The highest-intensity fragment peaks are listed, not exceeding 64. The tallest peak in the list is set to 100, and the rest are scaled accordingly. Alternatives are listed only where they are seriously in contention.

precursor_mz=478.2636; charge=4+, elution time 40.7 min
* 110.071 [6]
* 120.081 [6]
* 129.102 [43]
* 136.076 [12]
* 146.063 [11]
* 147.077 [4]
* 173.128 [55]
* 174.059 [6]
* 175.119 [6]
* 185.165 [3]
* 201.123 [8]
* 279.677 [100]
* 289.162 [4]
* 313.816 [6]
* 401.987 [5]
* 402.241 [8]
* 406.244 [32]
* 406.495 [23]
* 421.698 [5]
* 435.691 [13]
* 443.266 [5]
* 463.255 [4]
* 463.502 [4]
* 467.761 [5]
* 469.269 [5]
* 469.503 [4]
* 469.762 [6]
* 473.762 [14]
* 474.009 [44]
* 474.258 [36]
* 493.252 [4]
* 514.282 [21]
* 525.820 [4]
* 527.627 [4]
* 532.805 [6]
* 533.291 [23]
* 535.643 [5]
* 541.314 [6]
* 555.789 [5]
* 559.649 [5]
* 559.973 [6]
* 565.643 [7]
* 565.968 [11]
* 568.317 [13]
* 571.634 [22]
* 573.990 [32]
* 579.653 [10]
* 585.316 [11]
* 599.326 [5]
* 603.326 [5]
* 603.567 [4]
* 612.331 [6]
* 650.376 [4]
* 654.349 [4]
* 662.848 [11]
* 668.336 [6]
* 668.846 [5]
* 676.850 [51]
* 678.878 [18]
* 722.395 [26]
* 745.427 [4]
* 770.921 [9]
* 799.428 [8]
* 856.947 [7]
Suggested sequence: [Acetyl]-MDMKRRIHLELRNR
Match confidence: 99%
Mods: acetylation on the N-terminus
Calculated mass: 1909.0251 Da
Precursor error: +0.1 ppm
Matched intensity: 42%
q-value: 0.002
Protein match: Acidic leucine-rich nuclear phosphoprotein 32 family member B (ANP32B, Q92688)
Neutral mass: 1909.025 Da
Residues the ladder does not order: M3-I7, L11-R12
Labelled peaks:
  279.677 y4(2+)
  676.850 b10(2+)
  474.009 p-NH3(4+)
  474.258 p-NH3(4+) iso1
  406.244 y12(4+)
  406.495 y12(4+) iso1
  473.762 p-H2O(4+)
  146.063 a1
  175.119 y1
  110.071 imm H
  612.331 b9(2+)
  668.336 b10-NH3(2+)
  174.059 b1
  555.789 b8(2+)
  469.269 y7(2+)
  603.326 b9-H2O(2+)
  289.162 y2

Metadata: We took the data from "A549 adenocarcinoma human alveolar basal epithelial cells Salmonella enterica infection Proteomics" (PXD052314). Species listed for the study: Escherichia coli and Homo sapiens. Recorded for this sample: strain: A549; material: cells. The peptides were analyzed without enzymatic digestion. MS/MS on Orbitrap Exploris 480, fragmentation by HCD.